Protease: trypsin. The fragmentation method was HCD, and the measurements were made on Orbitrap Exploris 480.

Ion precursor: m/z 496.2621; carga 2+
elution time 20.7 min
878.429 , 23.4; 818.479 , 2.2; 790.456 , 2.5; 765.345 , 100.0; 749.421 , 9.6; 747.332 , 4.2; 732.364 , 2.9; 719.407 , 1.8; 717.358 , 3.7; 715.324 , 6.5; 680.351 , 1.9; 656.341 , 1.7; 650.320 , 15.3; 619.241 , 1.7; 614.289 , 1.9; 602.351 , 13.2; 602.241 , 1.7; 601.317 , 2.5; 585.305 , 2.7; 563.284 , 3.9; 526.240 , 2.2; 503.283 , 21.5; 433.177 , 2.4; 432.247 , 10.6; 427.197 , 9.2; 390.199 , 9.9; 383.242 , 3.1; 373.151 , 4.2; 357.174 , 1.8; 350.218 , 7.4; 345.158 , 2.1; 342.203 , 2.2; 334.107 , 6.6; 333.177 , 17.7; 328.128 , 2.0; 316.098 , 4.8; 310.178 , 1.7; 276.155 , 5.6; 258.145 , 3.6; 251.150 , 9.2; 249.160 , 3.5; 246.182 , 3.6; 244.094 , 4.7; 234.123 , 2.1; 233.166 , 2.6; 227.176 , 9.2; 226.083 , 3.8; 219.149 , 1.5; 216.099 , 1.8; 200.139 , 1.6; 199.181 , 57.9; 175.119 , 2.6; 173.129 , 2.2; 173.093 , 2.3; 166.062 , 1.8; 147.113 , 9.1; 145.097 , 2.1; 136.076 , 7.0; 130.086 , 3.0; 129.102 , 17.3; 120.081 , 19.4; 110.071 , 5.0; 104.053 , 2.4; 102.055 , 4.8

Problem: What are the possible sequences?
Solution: LIDSMVGEK
Confidence in the match: secure
Alternatives: none

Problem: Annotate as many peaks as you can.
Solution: 765.345 -> y7, 199.181 -> a2, 878.429 -> y8, 333.177 -> y3, 129.102 -> y1-H2O, 650.320 -> y6, 432.247 -> y4, 227.176 -> b2, 147.113 -> y1, 334.107 -> internal DSM, 276.155 -> y2, 102.055 -> imm. E, 316.098 -> internal DSM-H2O, 747.332 -> y7-H2O, 563.284 -> y5, 258.145 -> y2-H2O, 130.086 -> y1-NH3, 104.053 -> imm. M, 433.177 -> internal DSMV, 342.203 -> b3

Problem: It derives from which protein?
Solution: Transaldolase (Celly_2666, F0R9Y8, Cellulophaga lytica), residues 270 to 278.